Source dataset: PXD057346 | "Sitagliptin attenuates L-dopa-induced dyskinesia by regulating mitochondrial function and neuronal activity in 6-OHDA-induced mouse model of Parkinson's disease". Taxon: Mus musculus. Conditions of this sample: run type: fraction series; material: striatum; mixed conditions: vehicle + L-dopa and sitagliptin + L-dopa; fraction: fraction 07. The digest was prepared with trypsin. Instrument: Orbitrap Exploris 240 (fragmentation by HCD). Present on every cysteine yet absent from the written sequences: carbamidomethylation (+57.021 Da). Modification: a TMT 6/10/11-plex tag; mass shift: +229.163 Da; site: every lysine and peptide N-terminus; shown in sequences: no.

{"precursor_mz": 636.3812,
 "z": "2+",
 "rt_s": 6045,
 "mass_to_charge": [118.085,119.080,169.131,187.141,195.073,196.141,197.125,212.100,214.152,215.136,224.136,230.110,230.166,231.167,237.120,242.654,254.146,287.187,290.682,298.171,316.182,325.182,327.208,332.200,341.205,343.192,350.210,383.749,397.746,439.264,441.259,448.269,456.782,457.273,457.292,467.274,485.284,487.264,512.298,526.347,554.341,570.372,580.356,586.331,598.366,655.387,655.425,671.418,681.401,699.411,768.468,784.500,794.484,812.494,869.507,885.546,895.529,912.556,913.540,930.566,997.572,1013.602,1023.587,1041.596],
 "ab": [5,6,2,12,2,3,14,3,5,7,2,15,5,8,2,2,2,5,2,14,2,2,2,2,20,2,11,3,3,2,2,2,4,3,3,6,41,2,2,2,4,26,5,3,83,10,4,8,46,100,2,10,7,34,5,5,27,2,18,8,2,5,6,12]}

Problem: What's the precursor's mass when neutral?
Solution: First m/z − 1.00728, then × 2: 1270.748 Da.

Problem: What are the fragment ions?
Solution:
y1 +V	118.085
y2 +I	231.167
b1 +G	287.187
b3 +PT	485.284
b4 +I	598.366
b5 +T	699.411
b6 +L	812.494
b7 +T	913.540
b8 +Q	1041.596
b3-H2O	467.274
b4-H2O	580.356
b5-H2O	681.401
b6-H2O	794.484
b7-H2O	895.529
b8-H2O	1023.587
a3	457.292
a4	570.372
a5	671.418
a6	784.500
a7	885.546
a8	1013.602
int(TI-CO)	187.141
int(TI-H2O)	197.125
int(TQ-H2O)	212.100
int(TI)	215.136
int(TQ)	230.110
int(TIT-H2O)	298.171
int(TIT)	316.182
int(LTQ-H2O)	325.182
int(LTQ)	343.192
cleaved tag	230.166

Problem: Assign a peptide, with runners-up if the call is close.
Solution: GPTITLTQIV 99%

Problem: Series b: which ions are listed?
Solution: b1, b3, b4, b5, b6, b7 and b8.